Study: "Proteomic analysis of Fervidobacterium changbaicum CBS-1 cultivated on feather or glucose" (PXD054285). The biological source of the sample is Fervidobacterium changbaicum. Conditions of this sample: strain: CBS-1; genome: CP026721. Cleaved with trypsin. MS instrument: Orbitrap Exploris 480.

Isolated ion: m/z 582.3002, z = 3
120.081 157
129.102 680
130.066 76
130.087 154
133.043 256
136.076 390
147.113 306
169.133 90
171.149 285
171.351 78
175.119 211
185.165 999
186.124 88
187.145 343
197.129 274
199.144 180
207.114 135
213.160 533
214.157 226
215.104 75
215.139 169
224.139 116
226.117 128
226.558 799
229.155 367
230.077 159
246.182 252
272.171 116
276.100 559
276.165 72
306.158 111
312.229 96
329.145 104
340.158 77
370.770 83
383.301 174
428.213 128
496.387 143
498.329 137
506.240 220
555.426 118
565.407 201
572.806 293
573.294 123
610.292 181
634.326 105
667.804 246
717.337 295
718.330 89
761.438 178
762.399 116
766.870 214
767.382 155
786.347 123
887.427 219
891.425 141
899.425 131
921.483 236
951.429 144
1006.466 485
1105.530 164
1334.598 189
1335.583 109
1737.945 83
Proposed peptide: IVVVDNVDEQKAEMR - 99%
Formula: C73H125N21O26S
Calculated monoisotopic mass: 1743.8825 Da
Error: -2.2 ppm
Intensity explained: 33%
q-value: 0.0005
From protein: Diguanylate cyclase (CBS1_03215, A0ABX5QQU9)
Residues: 373-387
Protein's organism: Fervidobacterium changbaicum
Stretches of unproven order: I1-V2, A12-E13
Fragment annotation:
- y1, 175.12
- y2, 306.16
- y4, 506.24
- y5, 634.33
- y6, 762.40
- y7, 891.43
- y8, 1006.47
- y9, 1105.53
- y10^2+, 610.29
- y11, 1334.60
- y11^2+, 667.80
- y12^2+, 717.34
- y13^2+, 766.87
- b2, 213.16
- b3, 312.23
- a2, 185.17
- VDN internal, 329.15
- VVDN internal, 428.21